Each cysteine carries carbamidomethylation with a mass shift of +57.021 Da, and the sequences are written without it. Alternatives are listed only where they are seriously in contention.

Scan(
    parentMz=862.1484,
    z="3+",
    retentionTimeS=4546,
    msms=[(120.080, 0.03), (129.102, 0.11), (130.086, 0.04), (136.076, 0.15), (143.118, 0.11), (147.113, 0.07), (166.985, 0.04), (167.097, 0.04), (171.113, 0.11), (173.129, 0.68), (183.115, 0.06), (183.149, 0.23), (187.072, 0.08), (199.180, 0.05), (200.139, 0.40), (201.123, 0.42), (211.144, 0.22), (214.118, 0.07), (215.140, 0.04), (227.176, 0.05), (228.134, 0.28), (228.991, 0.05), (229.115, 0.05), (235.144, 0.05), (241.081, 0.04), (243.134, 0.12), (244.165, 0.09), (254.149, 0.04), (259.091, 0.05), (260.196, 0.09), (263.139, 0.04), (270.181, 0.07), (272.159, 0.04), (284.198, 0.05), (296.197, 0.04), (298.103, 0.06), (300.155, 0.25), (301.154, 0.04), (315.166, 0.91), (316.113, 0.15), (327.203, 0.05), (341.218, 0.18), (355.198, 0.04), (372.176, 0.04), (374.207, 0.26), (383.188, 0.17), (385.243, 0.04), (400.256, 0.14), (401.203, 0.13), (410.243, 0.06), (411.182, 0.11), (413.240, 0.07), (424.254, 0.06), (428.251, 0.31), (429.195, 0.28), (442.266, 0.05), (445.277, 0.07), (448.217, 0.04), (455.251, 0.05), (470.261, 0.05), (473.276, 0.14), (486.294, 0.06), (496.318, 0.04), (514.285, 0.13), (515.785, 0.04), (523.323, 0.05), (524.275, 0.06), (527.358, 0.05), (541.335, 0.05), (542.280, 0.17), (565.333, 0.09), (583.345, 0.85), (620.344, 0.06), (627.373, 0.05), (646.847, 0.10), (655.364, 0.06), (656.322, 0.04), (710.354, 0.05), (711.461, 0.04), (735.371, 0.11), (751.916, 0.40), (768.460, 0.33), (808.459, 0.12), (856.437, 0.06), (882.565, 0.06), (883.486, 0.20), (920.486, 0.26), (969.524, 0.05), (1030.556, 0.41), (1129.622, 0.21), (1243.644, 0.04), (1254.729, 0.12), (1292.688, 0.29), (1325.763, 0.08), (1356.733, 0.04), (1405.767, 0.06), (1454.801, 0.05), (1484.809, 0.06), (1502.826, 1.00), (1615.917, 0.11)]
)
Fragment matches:
147.113 y1+
260.196 y2+
486.294 y4+
583.345 y5+
768.460 y7+
883.486 y8+
1030.556 y9+
515.785 y9++
1129.622 y10+
1292.688 y11+
646.847 y11++
1405.767 y12+
1502.826 y13+
751.916 y13++
1615.917 y14+
808.459 y14++
201.123 b2+
315.166 b3+
428.251 b4+
541.335 b5+
856.437 b8+
969.524 b9+
129.102 y1-H2O+
130.086 y1-NH3+
565.333 y5-H2O+
1484.809 y13-H2O+
183.115 b2-H2O+
410.243 b4-H2O+
523.323 b5-H2O+
173.129 a2+
400.256 a4+
143.118 GI-CO internal
171.113 GI internal
183.149 IP-CO internal
187.072 EG internal
199.180 LL-CO internal
200.139 NL-CO internal
211.144 IP internal
214.118 VN internal
215.140 LE-CO internal
227.176 LL internal
228.134 NL internal
235.144 YV-CO internal
241.081 EE-H2O internal
243.134 LE internal
259.091 EE internal
263.139 YV internal
284.198 GII internal
298.103 EEG-H2O internal
300.155 EGI internal
316.113 EEG internal
327.203 VNL internal
341.218 NLL internal
372.176 LEE internal
374.207 PIY internal
413.240 EGII internal
429.195 LEEG internal
448.217 FDGK internal
470.261 NLLE internal
473.276 PIYV internal
620.344 PIYVF internal
735.371 PIYVFD internal
120.080 imm F
136.076 imm Y
Ranked matches:
1) TVNLLEEGIIPIYVFDGKPPELK	confident
Modifications: none | Calculated mass: 2583.4200 Da | Error: +1.3 ppm | Share of listed intensity explained: 82% | Observed mass: 2583.423 Da | Stretches of unproven order: T1-V2, E6-G8, G17-K18, P20-E21

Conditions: Sample conditions: organism: Metallosphaera javensis; material: whole cells; treatment: none (host monoculture). Peptides were generated by digestion with trypsin. The spectra come from Orbitrap Exploris 480, and fragmentation was by HCD.